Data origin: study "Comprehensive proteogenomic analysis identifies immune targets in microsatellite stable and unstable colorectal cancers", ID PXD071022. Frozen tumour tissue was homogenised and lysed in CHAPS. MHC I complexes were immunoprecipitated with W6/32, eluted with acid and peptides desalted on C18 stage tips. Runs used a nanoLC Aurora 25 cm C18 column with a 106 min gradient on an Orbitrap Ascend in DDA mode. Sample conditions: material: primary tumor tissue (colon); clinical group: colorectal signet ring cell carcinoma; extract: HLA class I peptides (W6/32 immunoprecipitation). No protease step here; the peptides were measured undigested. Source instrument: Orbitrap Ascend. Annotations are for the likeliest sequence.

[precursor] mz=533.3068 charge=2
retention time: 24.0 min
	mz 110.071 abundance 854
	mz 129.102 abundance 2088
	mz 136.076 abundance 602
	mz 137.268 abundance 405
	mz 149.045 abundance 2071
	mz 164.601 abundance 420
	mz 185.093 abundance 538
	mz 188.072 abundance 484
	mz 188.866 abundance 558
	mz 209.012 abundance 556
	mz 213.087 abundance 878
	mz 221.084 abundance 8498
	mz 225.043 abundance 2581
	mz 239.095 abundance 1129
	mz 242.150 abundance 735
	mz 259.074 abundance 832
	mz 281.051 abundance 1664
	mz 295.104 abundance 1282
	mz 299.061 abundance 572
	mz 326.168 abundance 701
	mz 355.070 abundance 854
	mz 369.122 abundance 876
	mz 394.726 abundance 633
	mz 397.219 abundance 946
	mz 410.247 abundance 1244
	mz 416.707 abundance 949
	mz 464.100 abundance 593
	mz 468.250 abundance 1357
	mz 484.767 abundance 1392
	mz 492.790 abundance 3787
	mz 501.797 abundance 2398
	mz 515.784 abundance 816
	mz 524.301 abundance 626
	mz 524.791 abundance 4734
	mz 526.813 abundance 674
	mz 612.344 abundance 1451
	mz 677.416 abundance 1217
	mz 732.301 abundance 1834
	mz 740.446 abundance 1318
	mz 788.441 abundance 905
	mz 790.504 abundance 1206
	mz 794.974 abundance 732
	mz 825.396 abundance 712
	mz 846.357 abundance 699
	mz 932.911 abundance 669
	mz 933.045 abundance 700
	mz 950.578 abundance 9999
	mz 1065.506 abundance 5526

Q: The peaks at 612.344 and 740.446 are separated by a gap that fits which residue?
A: That is a gap of 128.102, so it matches lysine (K) (residue mass 128.095).

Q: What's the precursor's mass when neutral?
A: 1064.599 Da [(m/z − 1.00728) × 2].

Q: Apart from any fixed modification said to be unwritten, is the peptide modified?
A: None to report.

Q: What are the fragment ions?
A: y3 +HQL (397.22), y5 +SK (612.34), y6 +K (740.45), y8 +PL (950.58), b2 +DP (213.09), b3 +L (326.17), y2-H2O (242.15), b7-H2O (788.44), b7-H2O++ (394.73), a2 (185.09), p-H2O++ (524.30), p-NH3++ (524.79), immonium H (110.07)

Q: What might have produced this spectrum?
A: DPLKSKHQL
Estimated confidence: confident, 99%